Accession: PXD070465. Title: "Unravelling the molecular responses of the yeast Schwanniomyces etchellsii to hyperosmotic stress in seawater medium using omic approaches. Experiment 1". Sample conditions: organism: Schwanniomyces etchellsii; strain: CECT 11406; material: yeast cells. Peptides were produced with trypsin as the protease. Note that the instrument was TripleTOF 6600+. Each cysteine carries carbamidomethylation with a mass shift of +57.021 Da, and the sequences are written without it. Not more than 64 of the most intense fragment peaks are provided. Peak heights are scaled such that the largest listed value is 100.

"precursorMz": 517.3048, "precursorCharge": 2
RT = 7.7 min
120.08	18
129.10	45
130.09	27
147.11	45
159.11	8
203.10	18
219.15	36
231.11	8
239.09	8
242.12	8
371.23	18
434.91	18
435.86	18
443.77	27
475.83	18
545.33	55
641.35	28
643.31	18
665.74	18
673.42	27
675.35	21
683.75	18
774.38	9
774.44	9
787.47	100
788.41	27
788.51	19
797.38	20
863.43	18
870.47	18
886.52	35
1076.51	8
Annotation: 147.11 -> y1 +K | 545.33 -> y5 | 673.42 -> y6 +K | 787.47 -> y7 +N | 443.77 -> y8++ +V | 675.35 -> b6 | 129.10 -> y1-H2O | 130.09 -> y1-NH3 | 870.47 -> b8-NH3 | 120.08 -> immonium F
Best hit: FVNKGEIVK
Probability: 99%
Runners-up: none
Modified residues: none; Elemental formula: C48H80N12O13; Monoisotopic mass: 1032.5968 Da; Share of listed intensity explained: 50%; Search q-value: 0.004